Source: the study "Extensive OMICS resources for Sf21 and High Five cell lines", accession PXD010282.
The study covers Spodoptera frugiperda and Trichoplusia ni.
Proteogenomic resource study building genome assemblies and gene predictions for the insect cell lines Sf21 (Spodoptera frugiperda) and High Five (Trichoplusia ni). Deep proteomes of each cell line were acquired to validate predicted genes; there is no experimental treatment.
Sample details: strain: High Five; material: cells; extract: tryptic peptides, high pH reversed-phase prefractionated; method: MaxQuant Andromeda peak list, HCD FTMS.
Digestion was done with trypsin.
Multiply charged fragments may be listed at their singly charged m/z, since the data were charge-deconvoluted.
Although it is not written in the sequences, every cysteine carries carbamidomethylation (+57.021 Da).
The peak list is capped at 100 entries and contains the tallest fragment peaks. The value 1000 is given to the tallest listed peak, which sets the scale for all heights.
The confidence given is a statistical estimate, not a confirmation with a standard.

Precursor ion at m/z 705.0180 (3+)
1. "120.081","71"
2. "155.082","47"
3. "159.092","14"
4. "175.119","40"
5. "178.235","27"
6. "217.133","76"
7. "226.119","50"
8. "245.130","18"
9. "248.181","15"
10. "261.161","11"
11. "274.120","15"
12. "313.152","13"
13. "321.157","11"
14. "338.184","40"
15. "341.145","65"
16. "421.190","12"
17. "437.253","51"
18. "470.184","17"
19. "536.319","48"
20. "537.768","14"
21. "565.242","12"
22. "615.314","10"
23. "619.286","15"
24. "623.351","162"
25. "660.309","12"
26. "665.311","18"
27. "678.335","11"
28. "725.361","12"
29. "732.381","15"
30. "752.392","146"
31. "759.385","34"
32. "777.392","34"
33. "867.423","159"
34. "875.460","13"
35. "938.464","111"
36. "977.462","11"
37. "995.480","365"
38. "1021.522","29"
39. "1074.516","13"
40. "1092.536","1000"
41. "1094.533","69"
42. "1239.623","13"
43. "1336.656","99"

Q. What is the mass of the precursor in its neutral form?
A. Take the m/z, subtract 1.00728, multiply what remains by 3, and you get 2112.032 Da.

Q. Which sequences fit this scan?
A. VGSSWFLPFPGADESVVYR (secure, 99%)

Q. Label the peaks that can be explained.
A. y1 = 175.119 | y2 = 338.184 | y3 = 437.253 | y4 = 536.319 | y5 = 623.351 | y6 = 752.392 | y7 = 867.423 | y8 = 938.464 | y9 = 995.480 | y10 = 1092.536 | y11 = 1239.623 | y12 = 1336.656 | b7 = 777.392 | b9 = 1021.522 | y2-17 = 321.157 | y9-18 = 977.462 | y10-18 = 1074.516 | y10-18^2 = 537.768 | y12-17^2 = 660.309 | b3-18 = 226.119 | b4-18 = 313.152 | b7-18 = 759.385 | int. PG = 155.082 | int. PF-28 = 217.133 | int. PF = 245.130 | int. FL = 261.161 | int. SW = 274.120 | int. PGAD = 341.145 | int. SWF = 421.190 | immonium F = 120.081 | immonium W = 159.092

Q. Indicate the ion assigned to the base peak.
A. The ion y10 accounts for m/z 1092.536: the last 10 residues (PGADESVVYR), charge 1+.